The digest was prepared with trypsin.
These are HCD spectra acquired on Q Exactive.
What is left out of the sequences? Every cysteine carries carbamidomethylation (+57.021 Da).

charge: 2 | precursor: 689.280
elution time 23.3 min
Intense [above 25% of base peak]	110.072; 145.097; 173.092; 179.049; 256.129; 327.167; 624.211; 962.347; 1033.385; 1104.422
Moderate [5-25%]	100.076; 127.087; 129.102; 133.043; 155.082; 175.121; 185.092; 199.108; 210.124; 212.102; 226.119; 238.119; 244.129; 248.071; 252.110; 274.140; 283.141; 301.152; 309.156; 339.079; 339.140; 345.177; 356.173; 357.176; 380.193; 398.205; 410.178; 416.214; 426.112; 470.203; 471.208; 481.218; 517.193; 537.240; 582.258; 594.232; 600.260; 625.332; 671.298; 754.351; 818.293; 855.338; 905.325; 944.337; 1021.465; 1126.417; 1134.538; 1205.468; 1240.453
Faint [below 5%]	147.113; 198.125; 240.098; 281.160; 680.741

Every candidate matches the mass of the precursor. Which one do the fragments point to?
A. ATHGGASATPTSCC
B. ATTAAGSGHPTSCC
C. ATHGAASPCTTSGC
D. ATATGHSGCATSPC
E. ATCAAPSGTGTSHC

B
How many b and y ions does each candidate match? 9 for A, 17 for B, 4 for C, 8 for D and 4 for E.

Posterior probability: 0.99
Fragment assignments: 962.347 = y9, 624.211 = y5, 1033.385 = y10, 256.129 = b3-H2O, 173.092 = b2, 327.167 = b4-H2O, 179.049 = y1, 145.097 = a2, 110.072 = imm. H, 1104.422 = y11, 905.325 = y8, 345.177 = b4, 339.079 = y2, 1205.468 = y12, 818.293 = y7, 226.119 = TAA-H2O internal, 155.082 = b2-H2O, 274.140 = b3, 398.205 = b5-H2O, 600.260 = b13++, 244.129 = TAA internal, 426.112 = y3, 944.337 = y9-H2O, 133.043 = imm. C(cam), 594.232 = y12-H2O++, 754.351 = b9, 416.214 = b5, 517.193 = y10++, 248.071 = SC internal, 199.108 = PT internal, 301.152 = TAAG internal, 1021.465 = b12-H2O, 339.140 = GSGH internal